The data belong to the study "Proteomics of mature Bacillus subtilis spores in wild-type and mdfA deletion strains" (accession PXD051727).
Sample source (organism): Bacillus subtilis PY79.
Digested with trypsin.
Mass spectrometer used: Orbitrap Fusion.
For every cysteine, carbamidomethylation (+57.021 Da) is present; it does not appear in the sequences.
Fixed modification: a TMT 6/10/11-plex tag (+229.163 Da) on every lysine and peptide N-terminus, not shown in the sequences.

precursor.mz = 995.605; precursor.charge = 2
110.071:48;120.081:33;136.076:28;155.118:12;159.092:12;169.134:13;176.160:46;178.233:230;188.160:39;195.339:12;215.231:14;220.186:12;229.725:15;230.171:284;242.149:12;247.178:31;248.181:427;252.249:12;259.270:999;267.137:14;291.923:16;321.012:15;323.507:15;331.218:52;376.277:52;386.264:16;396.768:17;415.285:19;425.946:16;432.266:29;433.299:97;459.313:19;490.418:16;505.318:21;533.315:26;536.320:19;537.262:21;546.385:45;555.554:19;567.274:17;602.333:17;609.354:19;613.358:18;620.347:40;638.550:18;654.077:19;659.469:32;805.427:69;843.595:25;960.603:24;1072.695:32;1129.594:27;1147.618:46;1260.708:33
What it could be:
1. TTTSANLGTALAILGK (99%)
Modifications: only the fixed ones
Chemical formula: C82[13C]8H158N20[15N]2O27
Monoisotopic mass: 1989.1876 Da
Share of listed intensity explained: 28%
Bonds covered: 12 of 15
Neutral mass: 1989.195 Da
Order not shown by the fragments: A5-N6, G8-A10
Fragment matches:
110.071:48 = ?;120.081:33 = ?;136.076:28 = ?;155.118:12 = ?;159.092:12 = ?;169.134:13 = ?;176.160:46 = ?;178.233:230 = ?;188.160:39 = ?;195.339:12 = ?;215.231:14 = ?;220.186:12 = ?;229.725:15 = ?;230.171:284 = whole tag;242.149:12 = ?;247.178:31 = ?;248.181:427 = ?;252.249:12 = ?;259.270:999 = ?;267.137:14 = ?;291.923:16 = ?;321.012:15 = ?;323.507:15 = ?;331.218:52 = b1;376.277:52 = y1;386.264:16 = ?;396.768:17 = ?;415.285:19 = y2-H2O;425.946:16 = ?;432.266:29 = b2;433.299:97 = y2;459.313:19 = ?;490.418:16 = ?;505.318:21 = a3;533.315:26 = b3;536.320:19 = ?;537.262:21 = ?;546.385:45 = y3;555.554:19 = ?;567.274:17 = ?;602.333:17 = b4-H2O;609.354:19 = ?;613.358:18 = ?;620.347:40 = b4;638.550:18 = ?;654.077:19 = ?;659.469:32 = y4;805.427:69 = b6;843.595:25 = y6;960.603:24 = ?;1072.695:32 = y9;1129.594:27 = ?;1147.618:46 = b10;1260.708:33 = b11